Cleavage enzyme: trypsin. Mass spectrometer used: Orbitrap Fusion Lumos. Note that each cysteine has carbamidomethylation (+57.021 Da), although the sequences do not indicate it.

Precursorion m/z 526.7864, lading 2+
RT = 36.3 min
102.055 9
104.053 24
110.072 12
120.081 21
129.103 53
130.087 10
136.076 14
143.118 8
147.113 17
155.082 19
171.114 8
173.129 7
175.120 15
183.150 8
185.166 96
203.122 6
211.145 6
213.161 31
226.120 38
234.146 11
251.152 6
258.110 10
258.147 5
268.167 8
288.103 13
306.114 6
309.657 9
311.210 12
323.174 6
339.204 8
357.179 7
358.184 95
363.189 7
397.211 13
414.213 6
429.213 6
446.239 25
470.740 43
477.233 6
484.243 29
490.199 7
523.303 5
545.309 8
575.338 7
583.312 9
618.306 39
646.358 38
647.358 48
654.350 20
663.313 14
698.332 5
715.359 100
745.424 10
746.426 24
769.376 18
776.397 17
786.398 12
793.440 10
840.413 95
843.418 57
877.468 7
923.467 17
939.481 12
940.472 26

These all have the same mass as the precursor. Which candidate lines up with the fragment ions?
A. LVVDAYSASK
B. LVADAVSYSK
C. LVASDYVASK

Candidate B: LVADAVSYSK. Ion matches (b and y): 5 for A, 10 for B and 6 for C.

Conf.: high
Explained peaks: 129.103: y1-H2O, 130.087: y1-NH3, 136.076: imm. Y, 147.113: y1, 185.166: a2, 213.161: b2, 234.146: y2, 258.110: internal-ADA, 258.147: internal-AVS, 357.179: internal-VADA, 397.211: y3, 484.243: y4, 583.312: y5, 654.350: y6, 769.376: y7, 840.413: y8, 939.481: y9
Probably mixed in: IPGAPPASMGR (2+), giving 175.120: y1, 211.145: b2, 268.167: b3, 339.204: b4, 618.306: y6, 715.359: y7, 786.398: y8, 843.418: y9, 940.472: y10